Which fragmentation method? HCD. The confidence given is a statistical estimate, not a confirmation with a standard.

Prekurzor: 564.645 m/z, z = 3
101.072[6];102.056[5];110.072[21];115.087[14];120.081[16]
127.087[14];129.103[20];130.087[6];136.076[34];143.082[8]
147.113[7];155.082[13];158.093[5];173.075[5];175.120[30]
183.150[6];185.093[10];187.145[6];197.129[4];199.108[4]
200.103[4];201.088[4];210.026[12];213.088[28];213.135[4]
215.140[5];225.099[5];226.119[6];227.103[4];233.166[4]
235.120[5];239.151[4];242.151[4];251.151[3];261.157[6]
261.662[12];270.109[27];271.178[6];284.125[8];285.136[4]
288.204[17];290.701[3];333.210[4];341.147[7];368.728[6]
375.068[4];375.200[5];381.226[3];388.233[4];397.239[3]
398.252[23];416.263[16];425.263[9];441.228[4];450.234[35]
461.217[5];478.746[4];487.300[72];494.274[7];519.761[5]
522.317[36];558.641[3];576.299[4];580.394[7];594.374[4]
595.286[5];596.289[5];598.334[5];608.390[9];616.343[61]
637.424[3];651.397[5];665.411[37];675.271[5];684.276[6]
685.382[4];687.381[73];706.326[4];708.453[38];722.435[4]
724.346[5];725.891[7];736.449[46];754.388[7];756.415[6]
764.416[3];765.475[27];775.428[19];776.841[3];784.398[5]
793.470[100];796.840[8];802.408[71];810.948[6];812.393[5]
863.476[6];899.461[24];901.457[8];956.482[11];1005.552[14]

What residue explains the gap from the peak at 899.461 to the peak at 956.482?
The interval measures 57.021 and matches glycine (G), residue mass 57.021.

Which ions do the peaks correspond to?
175.120 = y(1) +R | 288.204 = y(2) +L | 416.263 = y(3) +Q | 487.300 = y(4) +A | 616.343 = y(5) +E | 687.381 = y(6) +A | 802.408 = y(7) +D | 899.461 = y(8) +P | 450.234 = y(8)(2+) | 956.482 = y(9) +G | 478.746 = y(9)(2+) | 725.891 = y(14)(2+) | 775.428 = y(15)(2+) +V | 810.948 = y(16)(2+) +A | 143.082 = b(2) +AA | 242.151 = b(3) +V | 398.252 = b(4) +R | 608.390 = b(6) +PL | 665.411 = b(7) +G | 333.210 = b(7)(2+) | 736.449 = b(8) +A | 368.728 = b(8)(2+) | 793.470 = b(9) +G | 397.239 = b(9)(2+) | 1005.552 = b(11) +PD | 158.093 = y(1)-NH3 | 271.178 = y(2)-NH3 | 598.334 = y(5)-H2O | 784.398 = y(7)-H2O | 441.228 = y(8)-H2O(2+) | 381.226 = b(4)-NH3 | 239.151 = b(5)-H2O(2+) | 388.233 = b(9)-H2O(2+) | 494.274 = b(11)-H2O(2+) | 115.087 = a(2) | 580.394 = a(6) | 708.453 = a(8) | 765.475 = a(9) | 558.641 = precursor-H2O(3+) | 127.087 = internal GP-CO | 155.082 = internal GP | 185.093 = internal PD-CO | 200.103 = internal AQ | 201.088 = internal AE | 213.088 = internal PD | 226.119 = internal AGP | 270.109 = internal GPD | 284.125 = internal PDA | 341.147 = internal AGPD | 101.072 = imm(Q) | 102.056 = imm(E)

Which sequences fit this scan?
AAVRPLGAGPDAEAQLR - 99%

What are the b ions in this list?
b2, b3, b4, b6, b7, b8, b9 and b11.

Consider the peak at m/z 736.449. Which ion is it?
Ion b(8) is the peak at m/z 736.449: the first 8 residues (AAVRPLGA), charge 1+.